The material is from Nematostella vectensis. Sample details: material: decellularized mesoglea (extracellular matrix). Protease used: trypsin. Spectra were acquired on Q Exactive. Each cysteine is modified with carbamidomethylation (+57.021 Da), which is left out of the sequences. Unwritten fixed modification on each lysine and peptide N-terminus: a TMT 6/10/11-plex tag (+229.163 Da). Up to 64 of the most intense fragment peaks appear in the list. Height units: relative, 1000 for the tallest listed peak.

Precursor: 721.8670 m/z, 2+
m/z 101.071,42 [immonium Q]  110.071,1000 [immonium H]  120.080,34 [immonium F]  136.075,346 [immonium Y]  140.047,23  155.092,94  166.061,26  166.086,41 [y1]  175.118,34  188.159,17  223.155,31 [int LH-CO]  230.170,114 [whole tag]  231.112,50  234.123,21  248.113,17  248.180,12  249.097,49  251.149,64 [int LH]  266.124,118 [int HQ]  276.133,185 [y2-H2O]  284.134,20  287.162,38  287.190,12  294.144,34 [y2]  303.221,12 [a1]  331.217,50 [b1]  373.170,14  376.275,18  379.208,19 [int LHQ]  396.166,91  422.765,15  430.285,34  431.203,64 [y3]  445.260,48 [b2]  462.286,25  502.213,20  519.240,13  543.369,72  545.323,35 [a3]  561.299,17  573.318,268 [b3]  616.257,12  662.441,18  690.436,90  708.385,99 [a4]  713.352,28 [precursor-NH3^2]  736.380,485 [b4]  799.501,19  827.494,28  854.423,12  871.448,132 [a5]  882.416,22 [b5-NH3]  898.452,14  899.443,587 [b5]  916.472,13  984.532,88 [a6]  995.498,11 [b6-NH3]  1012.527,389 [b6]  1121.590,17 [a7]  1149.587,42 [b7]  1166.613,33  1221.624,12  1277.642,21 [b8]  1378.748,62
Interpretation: TNQYYLHQF
Certainty: confident, 99%
Also possible: none close
Precursor mass error: +0.1 ppm
Bonds covered: 8 of 8
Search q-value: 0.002
Specificity: one end was not made by the enzyme
Stretches of unproven order: none